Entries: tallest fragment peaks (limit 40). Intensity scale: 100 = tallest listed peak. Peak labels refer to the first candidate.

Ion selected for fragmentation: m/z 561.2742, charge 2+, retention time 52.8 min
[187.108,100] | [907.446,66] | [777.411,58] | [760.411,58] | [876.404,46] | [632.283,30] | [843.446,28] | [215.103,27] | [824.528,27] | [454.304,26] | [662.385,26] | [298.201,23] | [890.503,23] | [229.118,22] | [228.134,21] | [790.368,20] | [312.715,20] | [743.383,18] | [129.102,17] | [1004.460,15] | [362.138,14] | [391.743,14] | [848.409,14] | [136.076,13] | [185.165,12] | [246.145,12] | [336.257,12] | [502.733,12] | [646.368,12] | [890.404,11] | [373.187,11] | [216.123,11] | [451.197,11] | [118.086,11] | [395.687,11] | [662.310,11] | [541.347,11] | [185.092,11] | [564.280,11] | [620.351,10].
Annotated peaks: y(1) +V (118.09); y(2) +Q (246.15); y(5) +RPF (646.37); y(6) +N (760.41); y(7) +M[Oxidation] (907.45); b(2) +DV (215.10); b(3) +M[Oxidation] (362.14); b(5) +NR (632.28); b(7) +PF (876.40); b(8) +Q (1004.46); b(8)^2 (502.73); y(2)-18 (228.13); y(2)-17 (229.12); y(6)-17 (743.38); y(7)-64 (843.45); a(2) (187.11); a(7) (848.41); internal PFQ (373.19)
Leading candidate: DVM[Oxidation]NRPFQV [0.99]
PTMs: oxidation on M3; Chemical formula: C48H76N14O15S; Mass error: +0.3 ppm; Intensity explained: 57%; Bonds covered: 6 of 8; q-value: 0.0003; Protein: Bile acid-CoA:amino acid N-acyltransferase (BAAT, Q14032); Protein positions: 95-103; Taxon: Homo sapiens; Precursor neutral mass: 1120.534 Da

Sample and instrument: The biological source of the sample is Homo sapiens. These peptides were analyzed without prior protease digestion. Fragmentation: HCD; instrument: Orbitrap Fusion Lumos.